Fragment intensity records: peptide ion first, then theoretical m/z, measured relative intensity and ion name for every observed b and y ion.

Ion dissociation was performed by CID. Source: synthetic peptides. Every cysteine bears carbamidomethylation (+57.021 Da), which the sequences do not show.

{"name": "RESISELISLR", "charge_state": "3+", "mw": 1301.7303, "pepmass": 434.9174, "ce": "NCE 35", "data": {"175.119": [25.8, "y1"], "187.095": [1.0, "b3²⁺"], "188.121": [0.3, "y3²⁺"], "244.663": [14.1, "y4²⁺"], "286.151": [2.0, "b2"], "287.153": [9.1, "b5²⁺"], "288.203": [29.0, "y2"], "301.205": [23.2, "y5²⁺"], "351.674": [7.4, "b6²⁺"], "365.727": [8.8, "y6²⁺"], "373.183": [5.6, "b3"], "375.235": [92.7, "y3"], "408.217": [100.0, "b7²⁺"], "409.243": [18.4, "y7²⁺"], "464.759": [46.9, "b8²⁺"], "465.785": [40.9, "y8²⁺"], "486.267": [12.3, "b4"], "488.319": [93.5, "y4"], "508.275": [19.0, "b9²⁺"], "509.301": [3.0, "y9²⁺"], "564.817": [4.0, "b10²⁺"], "573.299": [9.6, "b5"], "573.822": [9.6, "y10²⁺"], "601.403": [21.0, "y5"], "702.342": [40.1, "b6"], "730.446": [2.6, "y6"], "815.426": [24.9, "b7"], "817.478": [2.7, "y7"], "928.510": [0.7, "b8"], "1015.542": [0.3, "b9"]}}

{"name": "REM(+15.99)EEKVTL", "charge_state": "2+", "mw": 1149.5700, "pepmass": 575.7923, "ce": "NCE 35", "data": {"230.660": [0.1, "y4²⁺"], "233.150": [23.6, "y2"], "286.151": [3.0, "b2"], "295.181": [0.1, "y5²⁺"], "332.218": [3.3, "y3"], "346.139": [0.4, "b5²⁺"], "410.187": [7.1, "b6²⁺"], "433.186": [5.5, "b3"], "433.220": [5.5, "y7²⁺"], "459.721": [100.0, "b7²⁺"], "460.313": [100.0, "y4"], "510.245": [58.7, "b8²⁺"], "562.229": [17.8, "b4"], "589.356": [5.5, "y5"], "691.272": [35.1, "b5"], "718.398": [0.4, "y6"], "819.367": [48.7, "b6"], "865.434": [0.9, "y7"], "918.435": [39.1, "b7"], "994.476": [0.5, "y8"], "1019.483": [0.2, "b8"]}}

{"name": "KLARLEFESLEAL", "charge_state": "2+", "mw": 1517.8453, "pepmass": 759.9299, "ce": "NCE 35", "data": {"242.186": [0.4, "b2"], "313.223": [0.8, "b3"], "332.182": [1.5, "y3"], "356.229": [0.4, "b6²⁺"], "429.763": [0.4, "b7²⁺"], "445.266": [1.0, "y4"], "469.325": [2.8, "b4"], "494.285": [3.4, "b8²⁺"], "532.298": [1.9, "y5"], "537.801": [4.3, "b9²⁺"], "582.409": [3.6, "b5"], "594.343": [18.1, "b10²⁺"], "639.340": [0.2, "y11²⁺"], "658.864": [100.0, "b11²⁺"], "661.340": [1.6, "y6"], "694.383": [84.2, "b12²⁺"], "711.451": [16.1, "b6"], "808.409": [2.4, "y7"], "858.520": [10.0, "b7"], "937.451": [0.4, "y8"], "987.562": [22.6, "b8"], "1050.535": [0.3, "y9"], "1074.594": [5.8, "b9"], "1187.678": [16.0, "b10"], "1206.636": [0.7, "y10"], "1277.674": [3.0, "y11"], "1316.721": [4.0, "b11"], "1387.758": [0.7, "b12"], "1390.758": [3.7, "y12"]}}

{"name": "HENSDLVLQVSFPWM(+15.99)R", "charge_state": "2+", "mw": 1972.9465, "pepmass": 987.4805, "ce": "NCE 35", "data": {"322.154": [0.7, "y2"], "381.152": [2.1, "b3"], "468.184": [1.2, "b4"], "508.234": [1.8, "y3"], "533.761": [0.2, "y8²⁺"], "568.291": [0.5, "b10²⁺"], "583.211": [26.3, "b5"], "590.303": [0.5, "y9²⁺"], "605.286": [89.8, "y4"], "639.837": [0.3, "y10²⁺"], "685.341": [0.2, "b12²⁺"], "696.295": [26.1, "b6"], "696.379": [26.1, "y11²⁺"], "733.867": [0.3, "b13²⁺"], "752.355": [40.6, "y5"], "795.363": [66.3, "b7"], "826.907": [0.4, "b14²⁺"], "839.387": [100.0, "y6"], "854.430": [1.0, "y14²⁺"], "908.447": [53.1, "b8"], "918.951": [1.4, "y15²⁺"], "938.455": [59.3, "y7"], "1036.506": [50.0, "b9"], "1066.514": [55.3, "y8"], "1135.574": [92.2, "b10"], "1179.598": [87.3, "y9"], "1222.606": [40.6, "b11"], "1278.666": [33.1, "y10"], "1369.675": [80.1, "b12"], "1391.750": [33.7, "y11"], "1466.727": [2.1, "b13"], "1506.777": [5.9, "y12"], "1593.809": [11.9, "y13"], "1652.807": [3.1, "b14"], "1707.852": [29.4, "y14"], "1799.842": [6.2, "b15"], "1836.895": [3.6, "y15"]}}

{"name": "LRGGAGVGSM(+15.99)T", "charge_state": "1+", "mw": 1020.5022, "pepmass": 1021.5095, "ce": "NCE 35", "data": {"327.214": [4.9, "b3"], "354.133": [1.5, "y3"], "384.235": [3.7, "b4"], "411.154": [6.4, "y4"], "455.272": [20.3, "b5"], "510.223": [5.4, "y5"], "512.294": [8.9, "b6"], "567.244": [16.5, "y6"], "611.362": [11.7, "b7"], "638.281": [4.9, "y7"], "668.384": [12.7, "b8"], "695.303": [6.3, "y8"], "752.324": [47.4, "y9"], "755.416": [18.2, "b9"], "902.451": [100.0, "b10"], "908.425": [4.6, "y10"]}}

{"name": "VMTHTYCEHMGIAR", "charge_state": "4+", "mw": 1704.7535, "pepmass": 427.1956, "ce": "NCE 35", "data": {"175.119": [0.1, "y1"], "180.124": [0.1, "y3²⁺"], "208.634": [0.5, "y4²⁺"], "231.116": [4.0, "b2"], "235.115": [0.5, "b4²⁺"], "246.156": [0.2, "y2"], "271.806": [0.1, "y7³⁺"], "274.155": [1.8, "y5²⁺"], "285.639": [0.3, "b5²⁺"], "325.150": [0.4, "y8³⁺"], "332.164": [0.1, "b3"], "342.684": [0.5, "y6²⁺"], "359.240": [0.4, "y3"], "367.171": [0.4, "b6²⁺"], "379.504": [0.3, "y9³⁺"], "387.160": [1.1, "b9³⁺"], "407.205": [0.7, "y7²⁺"], "413.187": [5.4, "y10³⁺"], "416.262": [5.2, "y4"], "447.186": [0.1, "b7²⁺"], "449.847": [0.2, "b11³⁺"], "458.873": [5.7, "y11³⁺"], "469.223": [2.4, "b4"], "487.221": [22.4, "y8²⁺"], "487.542": [22.4, "b12³⁺"], "492.555": [100.0, "y12³⁺"], "511.221": [0.1, "b13³⁺"], "511.707": [0.1, "b8²⁺"], "547.302": [1.2, "y5"], "568.752": [2.7, "y9²⁺"], "570.270": [1.0, "b5"], "580.237": [2.6, "b9²⁺"], "619.276": [6.2, "y10²⁺"], "684.361": [0.1, "y6"], "687.806": [0.7, "y11²⁺"], "730.810": [0.1, "b12²⁺"], "733.334": [0.1, "b6"], "738.330": [0.4, "y12²⁺"], "766.328": [0.1, "b13²⁺"], "813.404": [0.1, "y7"], "893.364": [0.1, "b7"], "973.434": [0.1, "y8"], "1022.407": [0.1, "b8"]}}